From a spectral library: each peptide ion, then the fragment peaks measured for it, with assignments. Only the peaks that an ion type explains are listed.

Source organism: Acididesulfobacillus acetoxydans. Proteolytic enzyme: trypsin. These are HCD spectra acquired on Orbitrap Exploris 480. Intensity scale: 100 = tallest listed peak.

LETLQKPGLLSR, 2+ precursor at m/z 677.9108
<pre>
- 1112.688  12.1 <y_10+>
- 1011.639  10.3 <y_9+>
- 898.552  34.3 <y_8+>
- 881.530  5.0 <y_8-NH3+>
- 770.492  36.2 <y_7+>
- 713.424  1.8 <b_6+>
- 668.910  10.2 <parent-H2O++>
- 642.397  100.0 <y_6+>
- 625.375  3.0 <y_6-NH3+>
- 621.367  11.5 <y_11++>
- 612.865  3.4 <y_11-NH3++>
- 612.369  3.2 <y_11-H2O++>
- 585.333  4.6 <b_5+>
- 567.321  3.8 <b_5-H2O+>
- 556.846  29.4 <y_10++>
- 548.338  2.9 <y_10-NH3++>
- 547.840  2.0 <y_10-H2O++>
- 545.351  3.7 <y_5+>
- 506.327  4.3 <y_9++>
- 472.245  2.5 <ETLQ internal>
- 457.267  5.2 <b_4+>
- 449.781  1.6 <y_8++>
- 441.273  3.2 <y_8-NH3++>
- 439.258  7.1 <b_4-H2O+>
- 429.276  3.3 <a_4+>
- 385.755  3.5 <y_7++>
- 375.239  1.9 <y_3+>
- 344.183  21.8 <b_3+>
- 343.199  7.1 <TLQ internal>
- 326.173  12.4 <b_3-H2O+>
- 262.155  2.3 <y_2+>
- 257.163  7.1 <QK internal>
- 243.135  20.1 <b_2+>
- 242.152  3.7 <LQ internal>
- 215.140  17.7 <a_2+>
- 175.120  6.7 <y_1+>
- 101.072  3.6 <imm(Q)>
</pre>
Posterior probability: 99%